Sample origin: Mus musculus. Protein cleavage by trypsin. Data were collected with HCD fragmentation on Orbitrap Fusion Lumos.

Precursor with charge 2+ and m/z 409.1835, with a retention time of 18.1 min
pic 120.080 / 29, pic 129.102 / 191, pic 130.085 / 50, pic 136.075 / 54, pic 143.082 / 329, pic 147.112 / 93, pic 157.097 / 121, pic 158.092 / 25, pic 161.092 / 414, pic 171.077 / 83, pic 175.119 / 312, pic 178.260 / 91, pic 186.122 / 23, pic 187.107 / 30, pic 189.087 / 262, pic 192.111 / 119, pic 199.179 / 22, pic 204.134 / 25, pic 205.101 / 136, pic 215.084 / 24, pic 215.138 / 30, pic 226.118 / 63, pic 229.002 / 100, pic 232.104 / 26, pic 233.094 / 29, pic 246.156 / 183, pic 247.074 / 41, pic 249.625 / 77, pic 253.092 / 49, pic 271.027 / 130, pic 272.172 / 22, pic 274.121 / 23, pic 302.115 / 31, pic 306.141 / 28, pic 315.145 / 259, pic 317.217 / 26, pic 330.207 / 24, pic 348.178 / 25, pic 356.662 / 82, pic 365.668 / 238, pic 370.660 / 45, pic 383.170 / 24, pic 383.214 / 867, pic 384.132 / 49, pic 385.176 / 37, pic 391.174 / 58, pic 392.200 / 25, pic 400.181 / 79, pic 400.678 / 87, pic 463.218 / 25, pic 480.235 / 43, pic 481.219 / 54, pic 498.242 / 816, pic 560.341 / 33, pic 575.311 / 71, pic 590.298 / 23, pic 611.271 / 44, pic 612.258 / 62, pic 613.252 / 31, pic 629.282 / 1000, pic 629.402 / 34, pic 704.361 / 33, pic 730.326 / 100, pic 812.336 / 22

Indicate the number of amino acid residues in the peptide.
7 residues.

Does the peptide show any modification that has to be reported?
No modification to report.

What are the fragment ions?
175.119 y(1)
246.156 y(2)
383.214 y(3)
498.242 y(4)
249.625 y(4)++
629.282 y(5)
315.145 y(5)++
730.326 y(6)
365.668 y(6)++
189.087 b(2)
158.092 y(1)-NH3
480.235 y(4)-H2O
481.219 y(4)-NH3
611.271 y(5)-H2O
612.258 y(5)-NH3
306.141 y(5)-H2O++
356.662 y(6)-H2O++
171.077 b(2)-H2O
302.115 b(3)-H2O
161.092 a(2)
400.181 prec-H2O++
205.101 internal-TM-CO
215.084 internal-TM-H2O
233.094 internal-TM
247.074 internal-MD
253.092 internal-DH
384.132 internal-MDH

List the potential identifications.
STMDHAR
Confidence in the match: near certain, 99%

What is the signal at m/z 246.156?
m/z 246.156 is identified as y(2), representing the last 2 residues (AR), charge 1+.

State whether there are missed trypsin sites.
None were missed.

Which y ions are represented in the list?
y1, y2, y3, y4, y5 and y6.

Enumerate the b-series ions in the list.
b2.